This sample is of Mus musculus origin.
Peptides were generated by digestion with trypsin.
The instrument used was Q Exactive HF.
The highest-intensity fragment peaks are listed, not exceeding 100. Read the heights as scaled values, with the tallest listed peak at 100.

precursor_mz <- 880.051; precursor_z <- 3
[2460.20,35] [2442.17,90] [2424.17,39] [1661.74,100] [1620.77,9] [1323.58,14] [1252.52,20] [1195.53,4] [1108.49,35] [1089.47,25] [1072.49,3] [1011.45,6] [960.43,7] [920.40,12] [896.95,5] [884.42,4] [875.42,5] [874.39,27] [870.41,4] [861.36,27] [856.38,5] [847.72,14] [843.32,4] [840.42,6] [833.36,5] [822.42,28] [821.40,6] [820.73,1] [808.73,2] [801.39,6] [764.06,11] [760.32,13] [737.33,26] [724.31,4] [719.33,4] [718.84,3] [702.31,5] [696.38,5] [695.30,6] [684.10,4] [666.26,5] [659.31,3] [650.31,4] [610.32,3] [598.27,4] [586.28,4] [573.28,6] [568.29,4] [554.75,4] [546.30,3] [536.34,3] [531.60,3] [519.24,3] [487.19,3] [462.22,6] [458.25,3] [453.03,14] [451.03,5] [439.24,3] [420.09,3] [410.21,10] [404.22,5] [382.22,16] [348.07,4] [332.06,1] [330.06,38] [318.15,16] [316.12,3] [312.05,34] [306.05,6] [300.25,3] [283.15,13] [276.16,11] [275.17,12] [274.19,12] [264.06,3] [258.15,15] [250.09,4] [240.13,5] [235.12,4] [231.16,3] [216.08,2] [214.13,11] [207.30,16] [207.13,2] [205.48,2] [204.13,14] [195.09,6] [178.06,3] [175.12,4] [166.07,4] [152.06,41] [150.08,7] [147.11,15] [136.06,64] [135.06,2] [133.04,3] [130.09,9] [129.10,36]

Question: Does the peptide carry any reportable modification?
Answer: Yes, modified as follows: phosphorylation on S3 and phosphorylation on S9.

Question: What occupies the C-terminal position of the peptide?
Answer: That is lysine (K).

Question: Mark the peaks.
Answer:
ion	m/z
y1 +K	147.11
y2 +E	276.16
y4 +GE	462.22
y6 +ST	650.31
y7 +S	737.33
y8 +H	874.39
y9 +H	1011.45
y10 +P	1108.49
y10^2	554.75
y11 +S	1195.53
y11^2	598.27
y13 +GA	1323.58
y14^2 +L	718.84
y16 +PS	1620.77
b2 +RG	214.13
b6	666.26
y1-H2O	129.10
y1-NH3	130.09
y2-H2O	258.15
y7-H2O	719.33
y8-H2O	856.38
b3-H3PO4	283.15
b4-H3PO4	382.22
b5-H3PO4	439.24
b6-H3PO4	568.29
b7-H3PO4	696.38
b8-H2O	833.36
b9-H3PO4	920.40
internal GEE	316.12

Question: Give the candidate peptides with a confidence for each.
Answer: RGS[Phospho]VGEKGS[Phospho]PSLGASPHHSSTGEEK, high, 98%

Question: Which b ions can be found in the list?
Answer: b2 and b6.